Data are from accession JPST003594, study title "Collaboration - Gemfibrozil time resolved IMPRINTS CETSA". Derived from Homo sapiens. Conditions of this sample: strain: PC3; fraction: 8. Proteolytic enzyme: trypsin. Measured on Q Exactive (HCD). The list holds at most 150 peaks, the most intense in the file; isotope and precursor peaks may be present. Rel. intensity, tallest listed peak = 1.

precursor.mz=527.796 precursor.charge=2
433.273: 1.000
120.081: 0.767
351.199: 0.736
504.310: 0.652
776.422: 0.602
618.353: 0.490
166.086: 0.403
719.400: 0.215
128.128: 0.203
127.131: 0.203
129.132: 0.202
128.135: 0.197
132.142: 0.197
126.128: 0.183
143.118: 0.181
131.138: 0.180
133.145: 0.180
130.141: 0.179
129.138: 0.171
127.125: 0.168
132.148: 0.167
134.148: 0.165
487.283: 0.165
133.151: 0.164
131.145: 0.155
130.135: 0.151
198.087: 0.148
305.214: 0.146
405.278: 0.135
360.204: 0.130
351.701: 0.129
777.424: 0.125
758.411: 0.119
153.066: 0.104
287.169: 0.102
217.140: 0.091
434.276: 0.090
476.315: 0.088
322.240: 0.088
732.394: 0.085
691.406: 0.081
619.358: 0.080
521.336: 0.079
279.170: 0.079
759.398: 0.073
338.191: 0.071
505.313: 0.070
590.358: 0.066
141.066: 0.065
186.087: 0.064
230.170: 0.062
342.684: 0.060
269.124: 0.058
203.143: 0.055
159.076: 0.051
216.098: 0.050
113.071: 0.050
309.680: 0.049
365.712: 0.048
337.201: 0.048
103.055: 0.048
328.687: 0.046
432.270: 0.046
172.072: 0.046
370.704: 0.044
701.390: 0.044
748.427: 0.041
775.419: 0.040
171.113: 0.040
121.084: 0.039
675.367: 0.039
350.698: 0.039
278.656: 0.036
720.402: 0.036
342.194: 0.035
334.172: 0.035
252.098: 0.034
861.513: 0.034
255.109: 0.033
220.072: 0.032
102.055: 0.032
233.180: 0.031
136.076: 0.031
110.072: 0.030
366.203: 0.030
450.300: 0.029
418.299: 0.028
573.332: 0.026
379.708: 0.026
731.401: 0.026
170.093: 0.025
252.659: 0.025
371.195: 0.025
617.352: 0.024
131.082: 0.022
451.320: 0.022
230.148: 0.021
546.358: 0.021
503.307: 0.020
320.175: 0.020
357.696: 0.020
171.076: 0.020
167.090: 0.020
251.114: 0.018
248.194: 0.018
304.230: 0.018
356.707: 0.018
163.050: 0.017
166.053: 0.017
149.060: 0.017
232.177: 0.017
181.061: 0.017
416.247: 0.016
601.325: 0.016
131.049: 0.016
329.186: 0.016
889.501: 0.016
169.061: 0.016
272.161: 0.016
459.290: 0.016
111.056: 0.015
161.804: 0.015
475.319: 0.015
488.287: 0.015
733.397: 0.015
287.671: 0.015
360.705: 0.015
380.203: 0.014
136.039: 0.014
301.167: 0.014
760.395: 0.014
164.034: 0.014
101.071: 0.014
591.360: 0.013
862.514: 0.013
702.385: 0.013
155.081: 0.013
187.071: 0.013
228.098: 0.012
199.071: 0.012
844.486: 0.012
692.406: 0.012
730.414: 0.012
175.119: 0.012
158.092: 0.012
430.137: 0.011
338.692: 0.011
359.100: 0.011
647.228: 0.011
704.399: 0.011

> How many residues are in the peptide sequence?
Residue count: 7.

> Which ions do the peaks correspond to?
y1 +F = 166.086; y2 +L = 279.170; b1 +[+304.2071]-Q = 433.273; b2 +A = 504.310; b3 +N = 618.353; b4 +T = 719.400; b5 +G = 776.422; b6 +L = 889.501; b2-NH3 = 487.283; b3-NH3 = 601.325; b4-H2O = 701.390; b5-H2O = 758.411; b5-NH3 = 759.398; a1 = 405.278; a2 = 476.315; a3 = 590.358; a4 = 691.406; a5 = 748.427; a6 = 861.513; TG-CO internal = 131.082; TG-H2O internal = 141.066; GL-CO internal = 143.118; AN-CO internal = 158.092; TG internal = 159.076; GL internal = 171.113; AN internal = 186.087; NT-H2O internal = 198.087; NT internal = 216.098; TGL internal = 272.161; Q immonium = 101.071; F immonium = 120.081; intact tag = 305.214; reporter = 126.128; reporter = 127.125; reporter = 127.131; reporter = 128.128; reporter = 128.135; reporter = 129.132; reporter = 129.138; reporter = 130.135; reporter = 130.141; reporter = 131.138; reporter = 131.145; reporter = 132.142; reporter = 132.148; reporter = 133.145; reporter = 133.151; reporter = 134.148; F immonium M+1 = 121.084; y1 M+1 = 167.090; b1 M+1 = 434.276; b2-NH3 M+1 = 488.287; b2 M+1 = 505.313; a3 M+1 = 591.360; b3 M+1 = 619.358; a4 M+1 = 692.406; b4 M+1 = 720.402; b5-NH3 M+1 = 760.395; b5 M+1 = 777.424; a6 M+1 = 862.514

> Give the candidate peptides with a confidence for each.
[+304.2071]-QANTGLF
Probability: 99%
Also possible: none in contention